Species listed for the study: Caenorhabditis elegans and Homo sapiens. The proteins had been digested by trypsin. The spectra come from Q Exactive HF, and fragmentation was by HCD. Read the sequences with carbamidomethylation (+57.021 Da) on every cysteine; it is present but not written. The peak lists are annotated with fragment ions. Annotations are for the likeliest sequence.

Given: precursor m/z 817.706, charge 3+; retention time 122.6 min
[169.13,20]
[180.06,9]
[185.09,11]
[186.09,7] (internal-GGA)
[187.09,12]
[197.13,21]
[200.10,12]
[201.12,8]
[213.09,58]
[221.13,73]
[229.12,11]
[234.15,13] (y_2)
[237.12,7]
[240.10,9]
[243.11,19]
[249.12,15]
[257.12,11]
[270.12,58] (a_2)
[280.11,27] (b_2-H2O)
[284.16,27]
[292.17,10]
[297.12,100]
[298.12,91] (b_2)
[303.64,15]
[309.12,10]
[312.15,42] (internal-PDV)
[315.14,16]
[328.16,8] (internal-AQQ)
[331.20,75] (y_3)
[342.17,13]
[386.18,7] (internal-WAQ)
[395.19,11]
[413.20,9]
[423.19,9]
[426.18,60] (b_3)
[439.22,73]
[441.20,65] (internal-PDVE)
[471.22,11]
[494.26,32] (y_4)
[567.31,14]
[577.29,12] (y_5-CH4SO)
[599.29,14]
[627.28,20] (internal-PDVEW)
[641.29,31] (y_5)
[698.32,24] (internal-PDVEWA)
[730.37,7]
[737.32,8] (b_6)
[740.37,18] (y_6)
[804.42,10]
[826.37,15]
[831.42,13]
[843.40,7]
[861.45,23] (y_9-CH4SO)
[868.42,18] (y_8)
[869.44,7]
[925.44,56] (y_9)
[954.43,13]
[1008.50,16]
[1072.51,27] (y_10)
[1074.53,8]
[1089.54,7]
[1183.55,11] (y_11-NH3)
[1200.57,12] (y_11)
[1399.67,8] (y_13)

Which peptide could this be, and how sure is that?
(-17.03)-QWQPDVEWAQQFGGAVM(+15.99)YPSK, probability 99%

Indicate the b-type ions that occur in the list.
b2, b3 and b6.

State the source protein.
NADH dehydrogenase [ubiquinone] iron-sulfur protein 2, mitochondrial (NDUFS2, O75306, Homo sapiens), residues 36 to 56.

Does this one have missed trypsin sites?
Zero missed sites.

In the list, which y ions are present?
y2, y3, y4, y5, y6, y8, y9, y10, y11 and y13.